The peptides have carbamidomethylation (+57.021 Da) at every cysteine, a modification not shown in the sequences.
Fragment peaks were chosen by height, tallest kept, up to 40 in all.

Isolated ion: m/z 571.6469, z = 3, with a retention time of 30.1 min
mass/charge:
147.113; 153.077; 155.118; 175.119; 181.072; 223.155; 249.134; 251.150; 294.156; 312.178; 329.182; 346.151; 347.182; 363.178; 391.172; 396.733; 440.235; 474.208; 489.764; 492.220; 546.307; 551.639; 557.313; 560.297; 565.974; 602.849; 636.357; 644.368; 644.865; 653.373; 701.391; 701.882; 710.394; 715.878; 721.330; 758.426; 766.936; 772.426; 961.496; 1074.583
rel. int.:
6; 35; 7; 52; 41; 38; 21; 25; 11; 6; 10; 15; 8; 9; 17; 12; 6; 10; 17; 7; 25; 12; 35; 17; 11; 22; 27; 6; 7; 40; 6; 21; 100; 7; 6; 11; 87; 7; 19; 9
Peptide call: [+43.0058]-HLNTLLGERPVQHR, probability 0.99
PTMs: carbamylation on the N-terminus
Molecular formula: C73H121N27O21
Monoisotopic mass: 1711.9230 Da
Precursor mass error: -2.4 ppm
Cleavages seen: 11 of 13
Organism: Homo sapiens
Measured neutral mass: 1711.919 Da
Peak identities: y1 = 175.119, y2 = 312.178, y3 = 440.235, y5 = 636.357, y6^2 = 396.733, y8^2 = 489.764, y9^2 = 546.307, y10^2 = 602.849, y11^2 = 653.373, y12^2 = 710.394, y13^2 = 766.936, b1 = 181.072, b2 = 294.156, y8-NH3 = 961.496, y9-NH3 = 1074.583, y11-H2O^2 = 644.368, y11-NH3^2 = 644.865, y12-NH3^2 = 701.882, y13-NH3^2 = 758.426, b3-NH3 = 391.172, b4-NH3 = 492.220, a1 = 153.077, prec-NH3^3 = 565.974, int. LNT = 329.182

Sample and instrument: This sample is of Homo sapiens origin. Conditions of this sample: clinical group: histologically normal; time: adult; material: monocytes; extract: basic reversed-phase peptide fractionation; method: basic reversed-phase fractionation, LTQ Orbitrap Elite; fraction: 24. Fragmented using HCD.